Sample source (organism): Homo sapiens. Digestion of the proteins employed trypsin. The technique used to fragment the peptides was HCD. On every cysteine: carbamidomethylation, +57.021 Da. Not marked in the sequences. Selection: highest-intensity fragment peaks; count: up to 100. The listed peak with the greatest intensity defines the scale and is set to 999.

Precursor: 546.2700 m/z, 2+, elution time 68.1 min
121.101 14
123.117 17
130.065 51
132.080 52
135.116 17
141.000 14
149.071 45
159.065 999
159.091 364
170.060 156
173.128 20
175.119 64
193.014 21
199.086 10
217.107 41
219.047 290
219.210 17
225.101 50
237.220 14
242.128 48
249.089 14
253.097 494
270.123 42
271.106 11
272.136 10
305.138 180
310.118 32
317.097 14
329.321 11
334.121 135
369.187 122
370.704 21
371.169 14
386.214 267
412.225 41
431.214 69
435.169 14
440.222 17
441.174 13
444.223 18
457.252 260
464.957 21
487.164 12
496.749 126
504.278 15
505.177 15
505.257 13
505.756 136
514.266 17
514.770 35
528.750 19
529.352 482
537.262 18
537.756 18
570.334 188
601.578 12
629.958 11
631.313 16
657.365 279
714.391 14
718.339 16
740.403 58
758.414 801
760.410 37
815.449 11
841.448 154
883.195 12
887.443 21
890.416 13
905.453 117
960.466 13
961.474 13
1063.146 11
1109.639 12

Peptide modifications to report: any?
Yes, the peptide is modified: oxidation on M2.

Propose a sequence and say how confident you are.
#1 WM(+15.99)TSLAPNR (confidence 99%)

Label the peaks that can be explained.
159.091 [imm(W)] | 175.119 [y1] | 249.089 [int(M(+15.99)T)] | 270.123 [b2-CH4SO] | 272.136 [y2-NH3] | 334.121 [b2] | 369.187 [y3-NH3] | 370.704 [y7-H2O(2+)] | 371.169 [b3-CH4SO] | 386.214 [y3] | 435.169 [b3] | 440.222 [y4-NH3] | 444.223 [y8-H2O(2+)] | 457.252 [y4] | 514.266 [parent-CH4SO(2+)] | 537.262 [parent-H2O(2+)] | 537.756 [parent-NH3(2+)] | 570.334 [y5] | 657.365 [y6] | 740.403 [y7-H2O] | 758.414 [y7] | 841.448 [y8-CH4SO] | 887.443 [y8-H2O] | 905.453 [y8]

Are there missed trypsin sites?
None.

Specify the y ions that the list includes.
y1, y3, y4, y5, y6, y7 and y8.

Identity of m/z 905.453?
The peak at m/z 905.453 is assigned to y8, which represents the last 8 residues (MTSLAPNR), charge 1+.

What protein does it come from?
Ephexin-1 (NGEF, Q8N5V2), residues 592 to 600.